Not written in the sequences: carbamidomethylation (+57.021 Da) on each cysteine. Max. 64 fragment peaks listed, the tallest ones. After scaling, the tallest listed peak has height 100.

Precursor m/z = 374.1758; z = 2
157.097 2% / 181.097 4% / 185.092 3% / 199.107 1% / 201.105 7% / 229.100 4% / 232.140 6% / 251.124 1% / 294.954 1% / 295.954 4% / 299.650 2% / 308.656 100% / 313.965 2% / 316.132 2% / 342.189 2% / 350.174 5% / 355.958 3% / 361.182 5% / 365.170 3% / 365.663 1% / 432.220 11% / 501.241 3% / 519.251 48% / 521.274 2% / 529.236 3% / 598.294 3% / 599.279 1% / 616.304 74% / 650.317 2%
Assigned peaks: 232.140 = y2+ +GR, 361.182 = y3+ +E, 432.220 = y4+ +A, 519.251 = y5+ +S, 616.304 = y6+ +P, 308.656 = y6++, 229.100 = b2+ +MP, 316.132 = b3+ +S, 501.241 = y5-H2O+, 251.124 = y5-H2O++, 598.294 = y6-H2O+, 599.279 = y6-NH3+, 299.650 = y6-H2O++, 201.105 = a2+, 365.170 = p-H2O++, 365.663 = p-NH3++, 157.097 = internal PS-CO, 185.092 = internal PS
ID: MPSAEGR [near certain, 99%]
Modifications: none
Formula: C29H50N10O11S
Share of listed intensity explained: 90%
Precursor neutral mass: 746.337 Da
Order taken from the database: G6-R7

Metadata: Conditions of this sample: run type: standard. Fragmentation used: HCD. Sample: chemically synthesised peptides.